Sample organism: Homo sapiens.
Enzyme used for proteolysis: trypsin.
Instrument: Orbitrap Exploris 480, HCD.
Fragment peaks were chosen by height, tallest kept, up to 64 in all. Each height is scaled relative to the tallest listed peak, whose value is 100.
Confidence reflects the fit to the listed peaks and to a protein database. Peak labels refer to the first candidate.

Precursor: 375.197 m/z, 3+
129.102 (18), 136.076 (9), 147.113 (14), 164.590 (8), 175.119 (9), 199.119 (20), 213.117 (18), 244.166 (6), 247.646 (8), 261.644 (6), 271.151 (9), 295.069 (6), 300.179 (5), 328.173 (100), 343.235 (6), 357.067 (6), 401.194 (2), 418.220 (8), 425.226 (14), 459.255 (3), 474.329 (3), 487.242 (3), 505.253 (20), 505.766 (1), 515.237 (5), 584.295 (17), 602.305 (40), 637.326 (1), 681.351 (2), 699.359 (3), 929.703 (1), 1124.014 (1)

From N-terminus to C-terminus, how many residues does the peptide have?
Peptide length = 10 residues.

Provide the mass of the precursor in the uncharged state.
Take the m/z, subtract 1.00728, multiply what remains by 3, and you get 1122.569 Da.

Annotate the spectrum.
175.119 y1 +R | 418.220 y3 +WG | 505.253 y4 +S | 602.305 y5 +P | 699.359 y6 +P | 271.151 b2 +NR | 328.173 b3 +G | 164.590 b3++ | 425.226 b4 +P | 213.117 b4++ | 261.644 b5++ +P | 401.194 y3-NH3 | 487.242 y4-H2O | 584.295 y5-H2O | 681.351 y6-H2O | 300.179 a3

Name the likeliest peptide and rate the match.
NRGPPPSWGR
Conf.: 99%